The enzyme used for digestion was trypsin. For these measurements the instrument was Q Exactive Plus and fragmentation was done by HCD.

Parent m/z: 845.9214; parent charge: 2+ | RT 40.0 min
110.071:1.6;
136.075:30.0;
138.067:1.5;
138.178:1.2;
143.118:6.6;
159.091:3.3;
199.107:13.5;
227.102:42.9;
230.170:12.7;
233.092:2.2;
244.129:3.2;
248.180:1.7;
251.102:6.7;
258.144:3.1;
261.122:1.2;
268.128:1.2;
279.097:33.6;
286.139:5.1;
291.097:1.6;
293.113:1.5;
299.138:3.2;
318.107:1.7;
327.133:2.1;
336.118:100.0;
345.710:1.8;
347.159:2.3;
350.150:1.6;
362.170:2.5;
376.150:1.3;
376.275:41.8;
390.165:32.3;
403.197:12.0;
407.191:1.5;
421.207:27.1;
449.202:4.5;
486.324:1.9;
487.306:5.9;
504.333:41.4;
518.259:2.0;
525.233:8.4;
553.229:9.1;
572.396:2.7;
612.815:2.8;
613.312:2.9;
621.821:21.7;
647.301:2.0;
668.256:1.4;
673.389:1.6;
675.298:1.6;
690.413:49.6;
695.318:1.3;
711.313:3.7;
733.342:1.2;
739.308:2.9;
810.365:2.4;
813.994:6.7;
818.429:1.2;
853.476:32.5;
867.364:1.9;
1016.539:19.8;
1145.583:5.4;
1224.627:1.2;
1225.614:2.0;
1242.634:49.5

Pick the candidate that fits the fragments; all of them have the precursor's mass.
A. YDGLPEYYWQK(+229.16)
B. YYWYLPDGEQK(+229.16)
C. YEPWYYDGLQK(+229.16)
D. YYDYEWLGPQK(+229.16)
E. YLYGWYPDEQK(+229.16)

A

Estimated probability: 99%
Labelled peaks:
136.075 immonium Y
159.091 immonium W
199.107 internal-PE-CO
227.102 internal-PE
230.170 whole tag
251.102 a2
279.097 b2
286.139 internal-DGL
293.113 internal-EY
299.138 internal-YY-CO
318.107 b3-H2O
327.133 internal-YY
336.118 b3
350.150 internal-YW
376.275 y1
390.165 internal-PEY
421.207 a4
449.202 b4
486.324 y2-H2O
487.306 y2-NH3
504.333 y2
553.229 internal-PEYY
612.815 y7-H2O^2+
613.312 y7-NH3^2+
621.821 y7^2+
647.301 a6
673.389 y3-NH3
675.298 b6
690.413 y3
739.308 internal-PEYYW
853.476 y4
867.364 internal-PEYYWQ
1016.539 y5
1145.583 y6
1224.627 y7-H2O
1225.614 y7-NH3
1242.634 y7